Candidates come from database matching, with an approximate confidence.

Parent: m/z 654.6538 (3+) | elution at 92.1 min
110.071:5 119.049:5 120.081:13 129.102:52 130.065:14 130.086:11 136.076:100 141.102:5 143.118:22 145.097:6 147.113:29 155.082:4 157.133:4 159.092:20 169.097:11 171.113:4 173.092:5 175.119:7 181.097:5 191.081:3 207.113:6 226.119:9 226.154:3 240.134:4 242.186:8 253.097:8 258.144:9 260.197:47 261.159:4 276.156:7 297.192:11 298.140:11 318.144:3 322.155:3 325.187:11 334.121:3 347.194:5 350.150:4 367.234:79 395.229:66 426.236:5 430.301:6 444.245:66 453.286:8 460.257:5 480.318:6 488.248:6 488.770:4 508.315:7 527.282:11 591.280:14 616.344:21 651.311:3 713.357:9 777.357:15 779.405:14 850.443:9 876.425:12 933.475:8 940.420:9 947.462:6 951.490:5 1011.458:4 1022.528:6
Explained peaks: y1 +K 147.113, y2 +E 276.156, y3 +A 347.194, y4 +P 444.245, y5 +M[+15.9949] 591.280, y6 +W 777.357, y7 +Y 940.420, y8 +A 1011.458, b2 +KP 226.154, b3 +A 297.192, b5 +GV 453.286, b6 +Y 616.344, b7 +Y 779.405, b8 +A 850.443, b9 +T 951.490, b10 +A 1022.528, y1-H2O 129.102, y1-NH3 130.086, y2-H2O 258.144, y4-H2O 426.236, y5-CH4SO 527.282, y6-CH4SO 713.357, y7-CH4SO 876.425, y8-CH4SO 947.462, b4-NH3^2 169.097, b9-H2O 933.475, int(AT-CO) 145.097, int(AT-H2O) 155.082, int(AT) 173.092, int(PAG) 226.119, int(PAE) 298.140, int(YW-CO) 322.155, int(PAGV) 325.187, int(WM[+15.9949]) 334.121, int(YW) 350.150, int(PAGVY) 488.248, int(PAGVYY) 651.311, imm. Y 136.076, imm. W 159.092
Best match: KPAGVYYATAYWM[+15.9949]PAEK
Certainty: firm, 99%
Modifications: oxidation on M13
Elemental formula: C93H132N20O25S
Calculated mass: 1960.9393 Da
Cleavages seen: 14 of 16
Organism: Homo sapiens
Neutral mass: 1960.940 Da
Residues the ladder does not order: K1-P2, G4-V5

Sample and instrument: Sample species: Homo sapiens. Recorded for this sample: material: peripheral blood mononuclear cells; treatment: untreated control; extract: nuclear proteins; method: Q Exactive LC-MS/MS. Fragmented by HCD.